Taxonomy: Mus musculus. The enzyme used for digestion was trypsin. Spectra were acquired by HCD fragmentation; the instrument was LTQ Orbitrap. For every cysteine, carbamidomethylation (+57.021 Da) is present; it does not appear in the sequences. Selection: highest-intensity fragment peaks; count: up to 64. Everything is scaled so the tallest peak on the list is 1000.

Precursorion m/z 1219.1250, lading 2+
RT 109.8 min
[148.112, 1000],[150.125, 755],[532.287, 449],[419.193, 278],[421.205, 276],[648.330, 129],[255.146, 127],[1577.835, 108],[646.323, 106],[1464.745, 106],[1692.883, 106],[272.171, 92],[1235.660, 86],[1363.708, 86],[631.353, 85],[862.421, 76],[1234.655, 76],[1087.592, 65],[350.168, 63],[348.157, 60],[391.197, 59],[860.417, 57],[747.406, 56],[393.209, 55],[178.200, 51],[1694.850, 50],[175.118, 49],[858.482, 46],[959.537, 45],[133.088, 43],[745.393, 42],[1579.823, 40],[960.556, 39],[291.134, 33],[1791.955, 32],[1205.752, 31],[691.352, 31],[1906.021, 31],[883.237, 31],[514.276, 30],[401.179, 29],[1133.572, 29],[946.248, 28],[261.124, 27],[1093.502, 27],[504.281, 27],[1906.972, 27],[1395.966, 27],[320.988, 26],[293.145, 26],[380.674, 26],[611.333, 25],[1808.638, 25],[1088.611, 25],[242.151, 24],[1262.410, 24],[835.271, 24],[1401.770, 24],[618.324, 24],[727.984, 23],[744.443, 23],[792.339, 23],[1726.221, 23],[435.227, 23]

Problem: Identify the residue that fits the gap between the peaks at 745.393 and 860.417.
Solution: The gap comes to 115.024. The residue that fits is aspartate (D), residue mass 115.027.

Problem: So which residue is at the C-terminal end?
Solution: Arginine (R).

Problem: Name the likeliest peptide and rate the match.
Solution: (+28.03)-FDGALNVDLTEFQTNLVPYPR
Conf.: 90%

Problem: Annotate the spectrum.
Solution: a(1) at 148.112 | y(1) at 175.118 | int(GAL) at 242.151 | y(2)-17 at 255.146 | int(PY) at 261.124 | y(2) at 272.171 | b(2) at 291.134 | b(3) at 348.157 | a(4) at 391.197 | b(4)-18 at 401.179 | b(4) at 419.193 | y(3) at 435.227 | b(5)-18 at 514.276 | y(4) at 532.287 | a(6) at 618.324 | y(5) at 631.353 | b(6) at 646.323 | y(6) at 744.443 | b(7) at 745.393 | y(7) at 858.482 | b(8) at 860.417 | y(8) at 959.537 | y(9) at 1087.592 | y(10) at 1234.655 | y(10) M+1 at 1235.660 | y(11) at 1363.708 | y(12) at 1464.745 | y(13) at 1577.835 | y(14) at 1692.883 | y(15) at 1791.955

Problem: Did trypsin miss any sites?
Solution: Zero.

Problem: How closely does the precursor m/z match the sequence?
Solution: The calculated m/z is 1219.1235, so the error is +1.2 ppm.

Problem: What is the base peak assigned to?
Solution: At m/z 148.112: a(1), corresponding to the first residue (F), charge 1+, minus CO.

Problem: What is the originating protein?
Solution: Tubulin alpha-1A chain (Tuba1a, P68369), residues 244 to 264 (shared; other genes: 7).